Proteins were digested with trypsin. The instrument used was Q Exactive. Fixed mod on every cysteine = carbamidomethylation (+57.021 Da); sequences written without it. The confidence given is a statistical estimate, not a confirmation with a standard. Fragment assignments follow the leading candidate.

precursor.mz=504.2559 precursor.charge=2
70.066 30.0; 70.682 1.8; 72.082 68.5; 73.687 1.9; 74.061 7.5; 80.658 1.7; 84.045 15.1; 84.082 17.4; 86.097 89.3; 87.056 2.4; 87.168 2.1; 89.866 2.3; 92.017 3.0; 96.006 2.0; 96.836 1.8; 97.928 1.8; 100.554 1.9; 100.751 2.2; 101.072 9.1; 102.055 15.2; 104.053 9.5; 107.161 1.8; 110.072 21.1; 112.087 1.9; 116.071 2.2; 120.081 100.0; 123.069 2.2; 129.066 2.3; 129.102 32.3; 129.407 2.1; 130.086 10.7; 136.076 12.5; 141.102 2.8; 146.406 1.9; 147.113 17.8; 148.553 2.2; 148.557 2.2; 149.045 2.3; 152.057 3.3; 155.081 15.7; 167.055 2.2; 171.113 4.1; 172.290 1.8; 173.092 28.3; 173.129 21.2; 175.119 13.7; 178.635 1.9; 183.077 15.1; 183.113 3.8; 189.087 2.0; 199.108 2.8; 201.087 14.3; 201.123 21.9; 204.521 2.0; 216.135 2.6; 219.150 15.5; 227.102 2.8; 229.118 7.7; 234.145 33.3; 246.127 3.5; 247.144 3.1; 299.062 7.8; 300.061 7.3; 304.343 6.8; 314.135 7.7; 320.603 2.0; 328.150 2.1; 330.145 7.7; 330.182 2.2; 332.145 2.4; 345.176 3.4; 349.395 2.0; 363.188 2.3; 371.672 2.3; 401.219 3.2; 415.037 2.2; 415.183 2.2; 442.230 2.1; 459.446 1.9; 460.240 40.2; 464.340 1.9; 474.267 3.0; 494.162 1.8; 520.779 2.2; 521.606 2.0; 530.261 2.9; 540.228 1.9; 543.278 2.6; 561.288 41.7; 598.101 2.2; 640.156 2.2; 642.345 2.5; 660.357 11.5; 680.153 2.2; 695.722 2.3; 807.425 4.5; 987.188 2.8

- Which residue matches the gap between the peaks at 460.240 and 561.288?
  Gap: 101.048 | Match: threonine (T) | Residue mass: 101.048

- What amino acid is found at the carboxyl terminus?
  K = lysine.

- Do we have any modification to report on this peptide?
  No, nothing to report.

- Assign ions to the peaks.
  70.07 → imm. P
72.08 → imm. V
74.06 → imm. T
84.05 → imm. E-H2O
84.08 → imm. K-NH3
102.06 → a1
120.08 → imm. F
129.10 → y1-H2O
130.09 → y1-NH3
147.11 → y1
171.11 → int(TP-CO)
173.09 → a2
173.13 → int(VT-CO)
183.08 → b2-H2O
183.11 → int(VT-H2O)
199.11 → int(TP)
201.09 → b2
201.12 → int(VT)
216.14 → y2-H2O
219.15 → int(FV-CO)
227.10 → int(PE)
234.15 → y2
247.14 → int(FV)
314.14 → int(PES)
328.15 → int(TPE)
330.15 → b3-H2O
345.18 → y3-H2O
363.19 → y3
415.18 → int(TPES)
442.23 → y4-H2O
460.24 → y4
530.26 → b5-H2O
543.28 → y5-H2O
561.29 → y5
642.35 → y6-H2O
660.36 → y6
807.43 → y7

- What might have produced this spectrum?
  EAFVTPESK
ID confidence: firm

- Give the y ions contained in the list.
  y1, y2, y3, y4, y5, y6 and y7.

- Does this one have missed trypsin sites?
  No site was missed.